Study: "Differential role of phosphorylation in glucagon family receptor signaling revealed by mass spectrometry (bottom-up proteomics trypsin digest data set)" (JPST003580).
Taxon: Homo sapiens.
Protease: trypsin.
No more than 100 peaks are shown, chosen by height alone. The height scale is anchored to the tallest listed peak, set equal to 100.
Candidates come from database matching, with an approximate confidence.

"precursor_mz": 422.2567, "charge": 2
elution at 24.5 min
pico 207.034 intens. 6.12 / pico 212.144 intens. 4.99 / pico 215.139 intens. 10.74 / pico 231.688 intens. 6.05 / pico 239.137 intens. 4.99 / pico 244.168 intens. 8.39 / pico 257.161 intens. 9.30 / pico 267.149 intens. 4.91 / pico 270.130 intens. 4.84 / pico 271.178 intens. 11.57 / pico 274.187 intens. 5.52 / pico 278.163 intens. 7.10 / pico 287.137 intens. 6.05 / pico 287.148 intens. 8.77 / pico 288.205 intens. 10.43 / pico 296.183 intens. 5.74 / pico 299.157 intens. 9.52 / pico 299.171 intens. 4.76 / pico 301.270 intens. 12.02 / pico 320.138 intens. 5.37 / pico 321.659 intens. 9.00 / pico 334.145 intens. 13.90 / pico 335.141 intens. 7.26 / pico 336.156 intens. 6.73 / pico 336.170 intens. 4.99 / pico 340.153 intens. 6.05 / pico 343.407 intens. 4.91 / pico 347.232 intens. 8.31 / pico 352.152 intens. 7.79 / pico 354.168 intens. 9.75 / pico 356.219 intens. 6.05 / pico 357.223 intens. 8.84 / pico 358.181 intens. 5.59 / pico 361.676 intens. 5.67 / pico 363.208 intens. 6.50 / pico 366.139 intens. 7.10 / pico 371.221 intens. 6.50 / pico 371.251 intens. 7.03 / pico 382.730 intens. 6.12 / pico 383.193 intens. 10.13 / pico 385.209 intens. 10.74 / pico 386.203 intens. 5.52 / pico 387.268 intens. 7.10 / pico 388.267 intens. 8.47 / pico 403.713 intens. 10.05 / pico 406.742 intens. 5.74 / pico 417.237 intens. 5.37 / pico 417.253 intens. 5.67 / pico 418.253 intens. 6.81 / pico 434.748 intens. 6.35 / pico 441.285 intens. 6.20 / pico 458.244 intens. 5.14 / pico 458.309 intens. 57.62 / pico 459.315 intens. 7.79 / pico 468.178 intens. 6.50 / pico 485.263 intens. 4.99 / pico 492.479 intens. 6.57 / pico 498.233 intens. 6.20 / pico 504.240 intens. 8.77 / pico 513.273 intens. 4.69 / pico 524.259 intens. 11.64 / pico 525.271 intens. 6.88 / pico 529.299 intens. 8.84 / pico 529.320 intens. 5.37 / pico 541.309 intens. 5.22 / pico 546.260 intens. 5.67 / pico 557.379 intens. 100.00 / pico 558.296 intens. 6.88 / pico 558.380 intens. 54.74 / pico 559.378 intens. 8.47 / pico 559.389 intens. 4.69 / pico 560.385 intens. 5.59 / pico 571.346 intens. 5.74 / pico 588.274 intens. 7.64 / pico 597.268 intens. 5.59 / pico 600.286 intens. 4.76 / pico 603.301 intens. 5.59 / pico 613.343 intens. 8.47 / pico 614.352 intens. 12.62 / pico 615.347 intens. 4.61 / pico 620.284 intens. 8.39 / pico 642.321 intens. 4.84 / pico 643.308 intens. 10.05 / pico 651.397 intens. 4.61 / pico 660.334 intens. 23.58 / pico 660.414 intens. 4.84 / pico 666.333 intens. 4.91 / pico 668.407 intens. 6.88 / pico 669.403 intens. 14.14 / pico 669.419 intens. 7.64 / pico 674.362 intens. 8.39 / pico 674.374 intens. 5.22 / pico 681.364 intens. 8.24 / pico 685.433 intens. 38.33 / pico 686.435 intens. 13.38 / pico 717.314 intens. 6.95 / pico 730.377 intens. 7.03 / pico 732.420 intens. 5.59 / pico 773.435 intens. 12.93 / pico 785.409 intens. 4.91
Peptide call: (cam)-TQVAIVR
Conf.: fairly high, 85%
Monoisotopic mass: 842.4974 Da | Explained intensity: 36% | Bonds covered: 6 of 6 | Protein match: Exportin-5 (XPO5, Q9HAV4) | Location: 58-64 | Neutral mass: 842.499 Da
Marked peaks: 257.161 -> y2-NH3 | 274.187 -> y2 | 287.137 -> b2 | 299.171 -> int(QVA) | 386.203 -> b3 | 387.268 -> y3 | 441.285 -> y4-NH3 | 458.309 -> y4 | 459.315 -> y4 M+1 | 557.379 -> y5 | 558.380 -> y5 M+1 | 559.389 -> y5 M+2 | 668.407 -> y6-NH3 | 669.403 -> b6 | 685.433 -> y6 | 686.435 -> y6 M+1